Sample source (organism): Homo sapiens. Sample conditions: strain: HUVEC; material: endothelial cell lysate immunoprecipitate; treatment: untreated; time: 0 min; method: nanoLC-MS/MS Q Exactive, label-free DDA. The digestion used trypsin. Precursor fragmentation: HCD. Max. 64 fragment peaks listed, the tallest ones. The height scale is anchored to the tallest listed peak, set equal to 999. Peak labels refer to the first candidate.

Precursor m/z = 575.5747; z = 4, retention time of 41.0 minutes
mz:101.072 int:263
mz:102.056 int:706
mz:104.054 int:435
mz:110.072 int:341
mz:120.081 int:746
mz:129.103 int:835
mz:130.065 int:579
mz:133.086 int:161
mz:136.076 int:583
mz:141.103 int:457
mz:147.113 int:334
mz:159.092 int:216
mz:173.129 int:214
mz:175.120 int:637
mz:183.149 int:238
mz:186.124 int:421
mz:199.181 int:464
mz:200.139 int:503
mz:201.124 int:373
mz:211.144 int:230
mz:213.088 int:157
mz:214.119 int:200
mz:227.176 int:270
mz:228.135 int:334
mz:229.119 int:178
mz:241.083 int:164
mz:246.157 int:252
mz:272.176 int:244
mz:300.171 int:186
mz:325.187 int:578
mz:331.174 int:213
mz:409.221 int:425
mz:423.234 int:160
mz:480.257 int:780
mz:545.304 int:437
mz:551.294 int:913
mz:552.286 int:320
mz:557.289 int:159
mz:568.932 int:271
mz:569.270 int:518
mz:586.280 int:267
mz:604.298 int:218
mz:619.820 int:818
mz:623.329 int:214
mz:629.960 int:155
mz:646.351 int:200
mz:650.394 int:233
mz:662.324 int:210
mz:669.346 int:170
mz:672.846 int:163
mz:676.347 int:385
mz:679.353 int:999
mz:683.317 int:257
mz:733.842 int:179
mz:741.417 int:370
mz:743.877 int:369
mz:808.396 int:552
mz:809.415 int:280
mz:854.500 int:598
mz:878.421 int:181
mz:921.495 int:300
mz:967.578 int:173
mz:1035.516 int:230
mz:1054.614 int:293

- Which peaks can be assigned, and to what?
  101.072: imm Q
102.056: imm E
136.076: imm Y
175.120: y1
199.181: a2
227.176: b2
246.157: y2
325.187: PLN internal
409.221: y3
480.257: y4
551.294: y5
623.329: y11^2+
662.324: y6-NH3
679.353: y6
741.417: b7
808.396: y7
854.500: b8
967.578: b9
1035.516: y9
1054.614: b10

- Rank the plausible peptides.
  IIAKGEELLSPLNLEQAAYAR [0.99]